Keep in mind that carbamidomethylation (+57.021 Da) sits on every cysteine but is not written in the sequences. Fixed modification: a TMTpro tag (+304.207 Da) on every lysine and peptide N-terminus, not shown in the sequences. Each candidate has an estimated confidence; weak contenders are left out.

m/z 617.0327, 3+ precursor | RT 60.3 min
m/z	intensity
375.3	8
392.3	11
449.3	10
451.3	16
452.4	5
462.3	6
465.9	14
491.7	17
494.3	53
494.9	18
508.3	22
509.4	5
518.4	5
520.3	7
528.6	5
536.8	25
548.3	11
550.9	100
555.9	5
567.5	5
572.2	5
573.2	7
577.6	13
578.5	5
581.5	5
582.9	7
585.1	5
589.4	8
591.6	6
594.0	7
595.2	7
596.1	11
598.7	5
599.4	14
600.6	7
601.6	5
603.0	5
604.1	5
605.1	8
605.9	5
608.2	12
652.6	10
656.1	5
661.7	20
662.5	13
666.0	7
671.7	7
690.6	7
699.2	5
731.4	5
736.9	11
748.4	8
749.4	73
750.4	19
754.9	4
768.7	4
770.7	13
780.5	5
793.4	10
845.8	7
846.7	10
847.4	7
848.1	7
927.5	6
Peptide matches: {"ELFVHGLPGSGK": "99%"}
Calculated monoisotopic mass: 1848.0755 Da; Error: +0.4 ppm; Intensity explained: 45%; Cleavages seen: 7 of 11; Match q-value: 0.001; Precursor neutral mass: 1848.076 Da; Residues whose order the peaks leave open: E1-V4, G9-S10
Peak identities:
375.3	8	y5++
392.3	11	n/a
449.3	10	n/a
451.3	16	y1
452.4	5	y1 isotope
462.3	6	n/a
465.9	14	b5++
491.7	17	n/a
494.3	53	b6++
494.9	18	n/a
508.3	22	y2
509.4	5	y2 isotope
518.4	5	n/a
520.3	7	n/a
528.6	5	n/a
536.8	25	n/a
548.3	11	n/a
550.9	100	b7++
555.9	5	n/a
567.5	5	n/a
572.2	5	n/a
573.2	7	n/a
577.6	13	n/a
578.5	5	n/a
581.5	5	n/a
582.9	7	n/a
585.1	5	n/a
589.4	8	n/a
591.6	6	n/a
594.0	7	n/a
595.2	7	n/a
596.1	11	n/a
598.7	5	n/a
599.4	14	b8++
600.6	7	n/a
601.6	5	n/a
603.0	5	n/a
604.1	5	n/a
605.1	8	n/a
605.9	5	n/a
608.2	12	n/a
652.6	10	n/a
656.1	5	n/a
661.7	20	n/a
662.5	13	n/a
666.0	7	n/a
671.7	7	n/a
690.6	7	n/a
699.2	5	n/a
731.4	5	y5-H2O
736.9	11	n/a
748.4	8	n/a
749.4	73	y5
750.4	19	y5 isotope
754.9	4	n/a
768.7	4	n/a
770.7	13	n/a
780.5	5	n/a
793.4	10	b4
845.8	7	n/a
846.7	10	n/a
847.4	7	n/a
848.1	7	n/a
927.5	6	n/a

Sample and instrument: Origin (species): Homo sapiens. Recorded for this sample: material: retina (macular punch inferior to fovea); mixed in multiplex: post-mortem interval 12 h and 18 h, 7 donors; fraction: high pH fraction 32% acetonitrile. Proteins were proteolysed with trypsin. The peptide ions were fragmented by CID; the mass spectrometer was Orbitrap Eclipse. The fragment scans are low resolution (about ±0.5 m/z).